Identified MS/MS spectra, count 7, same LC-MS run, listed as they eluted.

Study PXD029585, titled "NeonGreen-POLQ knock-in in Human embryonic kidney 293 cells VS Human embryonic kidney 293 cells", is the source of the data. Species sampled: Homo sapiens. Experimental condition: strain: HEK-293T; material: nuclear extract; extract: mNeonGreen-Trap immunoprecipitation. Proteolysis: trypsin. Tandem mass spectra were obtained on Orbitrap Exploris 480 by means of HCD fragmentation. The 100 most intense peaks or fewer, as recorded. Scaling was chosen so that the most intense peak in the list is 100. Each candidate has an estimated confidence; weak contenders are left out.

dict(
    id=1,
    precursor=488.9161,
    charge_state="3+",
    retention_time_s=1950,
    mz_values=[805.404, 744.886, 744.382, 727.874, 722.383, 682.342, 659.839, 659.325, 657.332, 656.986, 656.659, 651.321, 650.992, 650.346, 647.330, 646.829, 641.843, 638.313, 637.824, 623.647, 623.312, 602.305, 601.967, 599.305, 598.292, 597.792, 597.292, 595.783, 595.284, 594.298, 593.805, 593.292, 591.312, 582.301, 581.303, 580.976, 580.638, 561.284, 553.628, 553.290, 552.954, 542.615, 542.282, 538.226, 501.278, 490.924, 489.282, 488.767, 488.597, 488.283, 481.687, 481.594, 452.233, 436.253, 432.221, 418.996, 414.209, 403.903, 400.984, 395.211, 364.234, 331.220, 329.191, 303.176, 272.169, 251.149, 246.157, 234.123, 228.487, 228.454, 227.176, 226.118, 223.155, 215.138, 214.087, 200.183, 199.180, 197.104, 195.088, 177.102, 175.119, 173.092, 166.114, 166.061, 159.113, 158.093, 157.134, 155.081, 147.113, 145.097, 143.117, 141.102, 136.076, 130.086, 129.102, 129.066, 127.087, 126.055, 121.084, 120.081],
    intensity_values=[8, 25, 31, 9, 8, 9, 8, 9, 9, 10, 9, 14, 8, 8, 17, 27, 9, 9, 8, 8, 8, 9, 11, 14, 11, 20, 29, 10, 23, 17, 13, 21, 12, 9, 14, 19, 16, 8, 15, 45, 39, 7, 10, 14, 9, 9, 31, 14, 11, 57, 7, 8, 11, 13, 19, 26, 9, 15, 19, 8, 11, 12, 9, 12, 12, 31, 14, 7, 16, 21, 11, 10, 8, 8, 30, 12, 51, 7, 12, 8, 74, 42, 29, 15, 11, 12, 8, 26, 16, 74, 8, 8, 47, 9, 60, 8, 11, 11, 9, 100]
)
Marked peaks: 175.119 y1, 331.220 y2, 166.114 y2^2+, 395.211 y6^2+, 597.292 y9^2+, 646.829 y10^2+, 682.342 y11^2+, 173.092 b2, 158.093 y1-17, 637.824 y10-18^2+, 638.313 y10-17^2+, 155.081 b2-18, 145.097 a2, 120.081 imm(F), 121.084 imm(F) M+1, 597.792 y9^2+ M+1, 598.292 y9^2+ M+2, 647.330 y10^2+ M+1
Interpretation: TAVFQEFSHSRR, probability 0.99
Backbone bonds with an ion: 6 of 11; Neutral mass: 1463.726 Da

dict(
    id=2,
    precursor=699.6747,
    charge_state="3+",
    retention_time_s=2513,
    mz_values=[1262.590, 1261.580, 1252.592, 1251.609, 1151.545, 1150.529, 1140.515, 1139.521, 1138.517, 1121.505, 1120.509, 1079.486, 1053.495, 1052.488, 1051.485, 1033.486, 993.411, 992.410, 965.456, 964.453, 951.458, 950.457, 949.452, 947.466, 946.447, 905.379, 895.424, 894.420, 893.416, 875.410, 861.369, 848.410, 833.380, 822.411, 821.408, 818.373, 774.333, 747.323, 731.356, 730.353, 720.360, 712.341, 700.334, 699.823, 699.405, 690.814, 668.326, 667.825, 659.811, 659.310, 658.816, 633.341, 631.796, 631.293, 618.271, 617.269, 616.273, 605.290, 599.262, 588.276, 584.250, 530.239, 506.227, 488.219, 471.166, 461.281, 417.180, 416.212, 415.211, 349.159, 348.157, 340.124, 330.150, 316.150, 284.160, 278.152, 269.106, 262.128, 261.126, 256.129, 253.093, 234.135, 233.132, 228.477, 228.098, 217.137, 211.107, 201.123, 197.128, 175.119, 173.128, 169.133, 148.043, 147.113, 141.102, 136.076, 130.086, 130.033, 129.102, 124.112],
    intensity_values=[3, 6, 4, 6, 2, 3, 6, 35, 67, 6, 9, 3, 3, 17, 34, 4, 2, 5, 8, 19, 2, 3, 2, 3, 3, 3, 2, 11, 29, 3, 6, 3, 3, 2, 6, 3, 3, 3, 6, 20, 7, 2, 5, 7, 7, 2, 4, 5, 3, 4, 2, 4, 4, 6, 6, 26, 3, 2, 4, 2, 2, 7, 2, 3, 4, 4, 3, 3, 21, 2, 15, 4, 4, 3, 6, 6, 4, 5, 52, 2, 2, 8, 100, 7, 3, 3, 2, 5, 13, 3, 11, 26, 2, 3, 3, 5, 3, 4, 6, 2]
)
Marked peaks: 175.119 y1, 461.281 y4, 633.341 y6, 821.408 y8, 950.457 y9, 1079.486 y10, 1150.529 y11, 201.123 b2, 316.150 b3, 720.360 b6, 848.410 b7, 947.466 b8, 173.128 a2, 822.411 y8 M+1, 951.458 y9 M+1
Interpretation: SLDFKEQVAEETSGDSKAR, probability 0.90
Backbone bonds with an ion: 11 of 18; Neutral mass: 2096.002 Da
Another precursor seems to contribute: M[Oxidation]LSSAYISDHMK [z=2] - 147.113 y1, 261.126 b2, 278.152 y2, 348.157 b3, 415.211 y3, 506.227 b5, 530.239 y4, 617.269 y5, 730.353 y6, 893.416 y7, 964.453 y8, 1051.485 y9, 1138.517 y10

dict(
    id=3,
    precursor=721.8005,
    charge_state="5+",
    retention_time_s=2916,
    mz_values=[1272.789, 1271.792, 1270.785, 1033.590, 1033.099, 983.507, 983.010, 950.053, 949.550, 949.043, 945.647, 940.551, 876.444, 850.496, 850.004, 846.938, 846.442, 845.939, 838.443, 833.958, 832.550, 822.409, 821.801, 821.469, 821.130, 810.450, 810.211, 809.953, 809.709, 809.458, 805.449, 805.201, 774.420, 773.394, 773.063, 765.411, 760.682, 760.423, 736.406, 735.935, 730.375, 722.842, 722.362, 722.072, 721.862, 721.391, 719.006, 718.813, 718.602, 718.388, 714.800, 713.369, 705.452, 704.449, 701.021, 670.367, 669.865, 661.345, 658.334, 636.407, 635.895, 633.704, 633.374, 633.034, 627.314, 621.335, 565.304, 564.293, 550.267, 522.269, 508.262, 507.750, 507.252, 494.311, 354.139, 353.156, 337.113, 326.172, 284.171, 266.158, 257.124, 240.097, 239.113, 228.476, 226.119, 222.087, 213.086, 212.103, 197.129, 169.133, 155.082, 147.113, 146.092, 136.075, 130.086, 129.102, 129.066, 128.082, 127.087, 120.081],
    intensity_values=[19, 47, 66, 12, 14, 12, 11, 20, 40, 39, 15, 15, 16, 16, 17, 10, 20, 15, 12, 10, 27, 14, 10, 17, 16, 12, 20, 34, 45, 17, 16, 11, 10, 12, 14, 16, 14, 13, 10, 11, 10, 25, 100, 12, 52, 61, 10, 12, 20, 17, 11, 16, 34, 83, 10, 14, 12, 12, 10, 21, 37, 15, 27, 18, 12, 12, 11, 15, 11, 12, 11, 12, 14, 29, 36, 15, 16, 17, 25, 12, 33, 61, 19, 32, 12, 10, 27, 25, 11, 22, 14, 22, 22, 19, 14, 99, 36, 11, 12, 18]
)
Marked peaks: 147.113 y1, 284.171 y2, 494.311 y4, 704.449 y6, 832.550 y7, 1270.785 y11, 635.895 y11^2+, 850.004 y15^2+, 949.043 y17^2+, 633.034 y17^3+, 1033.099 y19^2+, 821.130 y24^3+, 257.124 b2, 129.102 y1-18, 130.086 y1-17, 940.551 y17-17^2+, 239.113 b2-18, 240.097 b2-17, 353.156 b3-18, 354.139 b3-17, 550.267 b5-17, 876.444 b8-18, 507.252 b9-18^2+, 564.293 b10-17^2+, 713.369 b14-18^2+, 845.939 b17-18^2+, 846.442 b17-17^2+, 718.388 p-17^5+, 127.087 int GP-28, 155.082 int GP, 169.133 int PV-28, 197.129 int PV, 212.103 int NP, 213.086 int PD, 226.119 int QP, 326.172 int PDL, 661.345 int PVVNNH, 507.750 b9-18^2+ M+1, 633.374 y17^3+ M+1, 633.704 y17^3+ M+2, 705.452 y6 M+1, 821.469 y24^3+ M+1, 821.801 y24^3+ M+2, 846.938 b17-17^2+ M+1, 949.550 y17^2+ M+1, 950.053 y17^2+ M+2, 1271.792 y11 M+1, 1272.789 y11 M+2
Interpretation: QQNPVVNNHIGGKGPPAPTTQAQPDLIKPLPLHK, probability 0.90
Backbone bonds with an ion: 11 of 33; Neutral mass: 3603.966 Da

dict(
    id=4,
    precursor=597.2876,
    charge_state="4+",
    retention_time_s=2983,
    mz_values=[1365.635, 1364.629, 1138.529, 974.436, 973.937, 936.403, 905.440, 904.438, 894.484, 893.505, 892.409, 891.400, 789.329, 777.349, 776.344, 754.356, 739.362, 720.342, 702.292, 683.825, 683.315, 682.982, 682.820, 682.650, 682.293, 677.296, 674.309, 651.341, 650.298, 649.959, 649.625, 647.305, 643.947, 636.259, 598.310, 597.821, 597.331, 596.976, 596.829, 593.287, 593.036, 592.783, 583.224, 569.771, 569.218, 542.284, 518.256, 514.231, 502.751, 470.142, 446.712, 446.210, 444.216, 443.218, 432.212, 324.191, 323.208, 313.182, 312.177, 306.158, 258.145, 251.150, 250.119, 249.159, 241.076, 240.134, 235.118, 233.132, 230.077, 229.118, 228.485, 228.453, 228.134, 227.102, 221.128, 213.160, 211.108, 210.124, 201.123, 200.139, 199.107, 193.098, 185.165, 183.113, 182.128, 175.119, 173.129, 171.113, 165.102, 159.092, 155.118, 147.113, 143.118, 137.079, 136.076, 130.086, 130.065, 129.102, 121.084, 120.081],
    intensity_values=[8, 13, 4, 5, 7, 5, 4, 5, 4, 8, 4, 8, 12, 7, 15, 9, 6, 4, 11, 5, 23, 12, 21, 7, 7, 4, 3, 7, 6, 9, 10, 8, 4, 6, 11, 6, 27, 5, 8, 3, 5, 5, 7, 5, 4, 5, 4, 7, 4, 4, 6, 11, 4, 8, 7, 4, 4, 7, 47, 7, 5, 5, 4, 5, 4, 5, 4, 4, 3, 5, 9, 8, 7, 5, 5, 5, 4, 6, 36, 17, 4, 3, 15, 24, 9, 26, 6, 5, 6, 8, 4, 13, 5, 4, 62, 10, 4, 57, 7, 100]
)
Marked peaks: 147.113 y1, 518.256 y4, 647.305 y5, 776.344 y6, 904.438 y7, 1138.529 y9, 569.771 y9^2+, 1364.629 y11, 682.820 y11^2+, 739.362 y12^2+, 973.937 y16^2+, 649.625 y16^3+, 682.650 y17^3+, 720.342 y18^3+, 228.134 b2, 129.102 y1-18, 130.086 y1-17, 258.145 y2-17, 444.216 y7-17^2+, 674.309 y11-17^2+, 210.124 b2-18, 211.108 b2-17, 323.208 b3-18, 324.191 b3-17, 651.341 b6-18, 754.356 b7-18, 891.400 b8-18, 446.210 b8-18^2+, 502.751 b9-18^2+, 200.139 a2, 592.783 p-18^4+, 593.036 p-17^4+, 470.142 int NDCH, 120.081 imm(F), 121.084 imm(F) M+1, 446.712 b8-18^2+ M+1, 593.287 p-17^4+ M+1, 649.959 y16^3+ M+1, 650.298 y16^3+ M+2, 682.982 y17^3+ M+1, 683.315 y17^3+ M+2, 777.349 y6 M+1, 892.409 b8-18 M+1, 905.440 y7 M+1, 974.436 y16^2+ M+1, 1365.635 y11 M+1
Interpretation: QVIVNDCHLPESFKEEENQK, probability 0.99
Backbone bonds with an ion: 11 of 19; Neutral mass: 2385.121 Da

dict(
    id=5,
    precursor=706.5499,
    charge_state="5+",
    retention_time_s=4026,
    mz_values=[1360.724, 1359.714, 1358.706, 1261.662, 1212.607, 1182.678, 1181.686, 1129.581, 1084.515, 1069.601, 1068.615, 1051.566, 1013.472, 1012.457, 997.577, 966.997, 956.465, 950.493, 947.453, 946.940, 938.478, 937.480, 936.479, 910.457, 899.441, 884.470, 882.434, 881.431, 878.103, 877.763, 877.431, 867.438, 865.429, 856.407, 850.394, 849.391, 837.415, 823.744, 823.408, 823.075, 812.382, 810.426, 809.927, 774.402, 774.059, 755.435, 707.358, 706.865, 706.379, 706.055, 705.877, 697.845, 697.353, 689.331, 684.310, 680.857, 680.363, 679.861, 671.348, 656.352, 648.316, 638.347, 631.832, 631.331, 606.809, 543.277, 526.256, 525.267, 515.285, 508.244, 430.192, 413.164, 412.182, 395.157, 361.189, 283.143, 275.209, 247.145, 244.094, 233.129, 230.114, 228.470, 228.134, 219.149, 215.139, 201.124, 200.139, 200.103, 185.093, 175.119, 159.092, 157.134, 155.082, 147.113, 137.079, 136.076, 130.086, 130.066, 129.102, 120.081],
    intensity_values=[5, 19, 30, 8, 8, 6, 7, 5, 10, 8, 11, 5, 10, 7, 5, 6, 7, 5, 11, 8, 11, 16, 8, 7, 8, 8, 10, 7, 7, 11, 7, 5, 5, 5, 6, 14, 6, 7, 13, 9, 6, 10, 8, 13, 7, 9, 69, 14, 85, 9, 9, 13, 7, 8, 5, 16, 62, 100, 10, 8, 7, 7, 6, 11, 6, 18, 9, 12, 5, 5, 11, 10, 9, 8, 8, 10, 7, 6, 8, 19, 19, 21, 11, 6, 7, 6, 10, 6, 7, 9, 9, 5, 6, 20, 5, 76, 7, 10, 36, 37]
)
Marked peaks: 147.113 y1, 275.209 y2, 1261.662 y11, 631.331 y11^2+, 1358.706 y12, 679.861 y12^2+, 809.927 y14^2+, 910.457 y16^2+, 966.997 y17^2+, 774.059 y20^3+, 823.075 y21^3+, 877.431 y22^3+, 200.103 b2, 430.192 b4, 543.277 b5, 656.352 b6, 899.441 b8, 129.102 y1-18, 130.086 y1-17, 671.348 y12-17^2+, 283.143 b3-18, 412.182 b4-18, 413.164 b4-17, 525.267 b5-18, 526.256 b5-17, 638.347 b6-18, 881.431 b8-18, 882.434 b8-17, 946.940 b16-18^2+, 947.453 b16-17^2+, 515.285 a5, 185.093 int PS, 200.139 int AK, 201.124 int LS, 228.134 int LN, 244.094 int NE, 120.081 imm(F), 136.076 imm(Y), 137.079 imm(Y) M+1, 631.832 y11^2+ M+1, 680.363 y12^2+ M+1, 810.426 y14^2+ M+1, 823.408 y21^3+ M+1, 823.744 y21^3+ M+2, 877.763 y22^3+ M+1, 878.103 y22^3+ M+2, 1359.714 y12 M+1, 1360.724 y12 M+2
Interpretation: QATEILNEYFYSHLSNPYPSEEAKEELAKK, probability 0.99
Backbone bonds with an ion: 14 of 29; Neutral mass: 3527.713 Da

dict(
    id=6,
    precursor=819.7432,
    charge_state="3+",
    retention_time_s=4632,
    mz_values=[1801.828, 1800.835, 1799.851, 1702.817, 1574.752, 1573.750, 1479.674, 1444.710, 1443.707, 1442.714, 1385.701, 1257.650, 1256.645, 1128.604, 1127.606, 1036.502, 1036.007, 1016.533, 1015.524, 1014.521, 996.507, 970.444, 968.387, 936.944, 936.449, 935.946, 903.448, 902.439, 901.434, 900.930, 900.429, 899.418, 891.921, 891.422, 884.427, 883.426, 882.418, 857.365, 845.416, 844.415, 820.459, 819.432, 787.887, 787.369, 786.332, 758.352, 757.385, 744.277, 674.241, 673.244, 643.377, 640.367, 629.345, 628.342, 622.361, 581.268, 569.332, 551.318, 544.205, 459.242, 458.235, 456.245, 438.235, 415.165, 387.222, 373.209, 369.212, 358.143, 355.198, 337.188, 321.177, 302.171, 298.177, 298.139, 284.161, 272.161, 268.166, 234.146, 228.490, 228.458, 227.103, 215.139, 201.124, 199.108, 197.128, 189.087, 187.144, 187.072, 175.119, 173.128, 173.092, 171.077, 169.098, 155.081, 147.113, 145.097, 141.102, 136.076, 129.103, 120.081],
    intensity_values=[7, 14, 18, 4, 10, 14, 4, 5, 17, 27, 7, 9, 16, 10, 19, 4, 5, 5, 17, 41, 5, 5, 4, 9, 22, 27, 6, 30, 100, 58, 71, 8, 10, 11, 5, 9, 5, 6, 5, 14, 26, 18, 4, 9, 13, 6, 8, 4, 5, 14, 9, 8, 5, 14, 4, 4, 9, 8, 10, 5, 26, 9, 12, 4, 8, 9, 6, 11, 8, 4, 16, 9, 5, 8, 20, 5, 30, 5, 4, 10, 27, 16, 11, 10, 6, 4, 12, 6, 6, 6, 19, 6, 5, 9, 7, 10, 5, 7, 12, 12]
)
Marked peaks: 147.113 y1, 234.146 y2, 321.177 y3, 458.235 y4, 628.342 y6, 757.385 y7, 844.415 y8, 901.434 y9, 1014.521 y10, 1127.606 y11, 1256.645 y12, 1385.701 y13, 1442.714 y14, 1573.750 y15, 1799.851 y17, 900.429 y17^2+, 935.946 y18^2+, 1036.007 y20^2+, 173.092 b2, 387.222 b4, 129.103 y1-18, 883.426 y9-18, 996.507 y10-18, 891.422 y17-18^2+, 155.081 b2-18, 268.166 b3-18, 369.212 b4-18, 456.245 b5-18, 569.332 b6-18, 640.367 b7-18, 145.097 a2, 141.102 int AP-28, 169.098 int AP, 171.077 int TS-18, 173.128 int SL-28, 187.072 int GE, 187.144 int TL-28, 189.087 int TS, 197.128 int TL-18, 199.108 int PE-28, 201.124 int SL, 215.139 int TL, 227.103 int PE, 272.161 int SLA, 284.161 int LTS-18, 298.139 int APE, 302.171 int LTS, 358.143 int PEM, 373.209 int TSLA, 415.165 int PEMG, 544.205 int PEMGE, 459.242 y4 M+1, 629.345 y6 M+1, 845.416 y8 M+1, 884.427 y9-18 M+1, 891.921 y17-18^2+ M+1, 900.930 y17^2+ M+1, 902.439 y9 M+1, 903.448 y9 M+2, 936.449 y18^2+ M+1, 936.944 y18^2+ M+2, 1015.524 y10 M+1, 1016.533 y10 M+2, 1036.502 y20^2+ M+1, 1128.604 y11 M+1, 1257.650 y12 M+1, 1443.707 y14 M+1, 1444.710 y14 M+2, 1574.752 y15 M+1
Interpretation: ATLTSLAPEMGEELLGSEGIHSSK, probability 0.99
Backbone bonds with an ion: 18 of 23; Neutral mass: 2456.208 Da

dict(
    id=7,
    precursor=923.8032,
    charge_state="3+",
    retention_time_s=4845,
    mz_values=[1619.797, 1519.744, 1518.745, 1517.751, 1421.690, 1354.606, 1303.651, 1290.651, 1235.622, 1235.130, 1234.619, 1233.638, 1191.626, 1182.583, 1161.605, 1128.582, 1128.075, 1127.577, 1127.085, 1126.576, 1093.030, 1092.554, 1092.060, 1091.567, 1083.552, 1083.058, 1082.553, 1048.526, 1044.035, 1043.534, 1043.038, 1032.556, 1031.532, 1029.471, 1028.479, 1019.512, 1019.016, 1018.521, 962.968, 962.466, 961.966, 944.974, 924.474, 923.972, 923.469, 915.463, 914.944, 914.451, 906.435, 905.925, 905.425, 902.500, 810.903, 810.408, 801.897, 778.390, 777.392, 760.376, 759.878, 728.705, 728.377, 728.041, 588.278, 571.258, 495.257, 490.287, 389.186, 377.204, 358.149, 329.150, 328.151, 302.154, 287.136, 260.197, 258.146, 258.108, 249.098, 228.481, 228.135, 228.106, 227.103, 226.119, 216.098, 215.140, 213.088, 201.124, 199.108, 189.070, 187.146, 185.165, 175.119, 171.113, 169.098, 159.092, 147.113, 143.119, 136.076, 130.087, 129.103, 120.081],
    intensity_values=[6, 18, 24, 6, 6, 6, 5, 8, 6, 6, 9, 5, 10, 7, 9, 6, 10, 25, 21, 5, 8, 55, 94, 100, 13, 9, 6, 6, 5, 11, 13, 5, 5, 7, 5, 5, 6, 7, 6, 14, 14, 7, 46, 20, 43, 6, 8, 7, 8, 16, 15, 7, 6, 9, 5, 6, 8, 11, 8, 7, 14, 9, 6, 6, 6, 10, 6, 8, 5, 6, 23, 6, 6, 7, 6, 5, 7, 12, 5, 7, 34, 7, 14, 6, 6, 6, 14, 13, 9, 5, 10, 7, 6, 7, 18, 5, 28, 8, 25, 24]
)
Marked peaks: 147.113 y1, 260.197 y2, 187.146 y3^2+, 944.974 y16^2+, 1043.038 y18^2+, 1091.567 y19^2+, 1127.085 y20^2+, 1234.619 y22^2+, 189.070 b2, 302.154 b3, 389.186 b4, 588.278 b6, 129.103 y1-18, 130.087 y1-17, 1082.553 y19-18^2+, 1083.058 y19-17^2+, 571.258 b6-17, 905.425 b17-17^2+, 258.146 int GLS, 287.136 int SQA, 159.092 imm(W), 905.925 b17-17^2+ M+1, 906.435 b17-17^2+ M+2, 1043.534 y18^2+ M+1, 1044.035 y18^2+ M+2, 1083.552 y19-17^2+ M+1, 1092.060 y19^2+ M+1, 1092.554 y19^2+ M+2, 1127.577 y20^2+ M+1, 1128.075 y20^2+ M+2, 1128.582 y20^2+ M+3, 1235.130 y22^2+ M+1, 1235.622 y22^2+ M+2
Interpretation: MGLSQAPPVSWNGERESDVVQELLK, probability 0.99
Backbone bonds with an ion: 10 of 24; Neutral mass: 2768.388 Da